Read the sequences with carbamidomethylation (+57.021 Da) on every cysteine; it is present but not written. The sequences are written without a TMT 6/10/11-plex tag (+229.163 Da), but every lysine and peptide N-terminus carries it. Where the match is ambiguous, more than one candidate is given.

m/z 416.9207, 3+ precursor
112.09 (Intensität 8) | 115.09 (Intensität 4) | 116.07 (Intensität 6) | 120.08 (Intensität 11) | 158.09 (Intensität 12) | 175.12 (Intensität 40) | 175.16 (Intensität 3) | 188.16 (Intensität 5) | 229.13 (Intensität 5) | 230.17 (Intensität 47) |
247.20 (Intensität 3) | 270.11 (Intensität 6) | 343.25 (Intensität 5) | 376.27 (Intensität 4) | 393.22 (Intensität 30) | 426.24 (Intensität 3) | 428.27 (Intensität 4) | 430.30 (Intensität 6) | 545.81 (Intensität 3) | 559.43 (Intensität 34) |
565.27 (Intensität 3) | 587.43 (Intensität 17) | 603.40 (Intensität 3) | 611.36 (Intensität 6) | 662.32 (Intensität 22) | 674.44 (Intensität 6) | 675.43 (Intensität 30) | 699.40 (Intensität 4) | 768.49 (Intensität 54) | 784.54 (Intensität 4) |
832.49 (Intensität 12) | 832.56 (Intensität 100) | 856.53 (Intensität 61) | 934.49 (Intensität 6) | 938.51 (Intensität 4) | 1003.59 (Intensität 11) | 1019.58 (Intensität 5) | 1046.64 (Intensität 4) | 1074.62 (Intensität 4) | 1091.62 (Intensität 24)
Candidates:
1. KPGDFAR - 99%
Modified residues: only the fixed ones
Calculated mass: 1247.7392 Da
Source protein: MAM and LDL-receptor class A domain-containing protein (NEMVEDRAFT_v1g239043, A7RL31)
Protein positions: 363-369
Identified fragments: 112.09 = R-NH3 immonium, 120.08 = F immonium, 158.09 = y1-NH3, 175.12 = y1, 229.13 = y2-NH3, 230.17 = cleaved tag, 270.11 = internal PGD, 393.22 = y3, 559.43 = a1, 565.27 = y5, 587.43 = b1, 662.32 = y6, 856.53 = b4, 1003.59 = b5, 1046.64 = a6, 1074.62 = b6

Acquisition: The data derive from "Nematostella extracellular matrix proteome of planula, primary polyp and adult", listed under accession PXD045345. This one is from Nematostella vectensis. Sample details: material: decellularized mesoglea (extracellular matrix). Enzyme: trypsin. Tandem mass spectra were obtained on Q Exactive.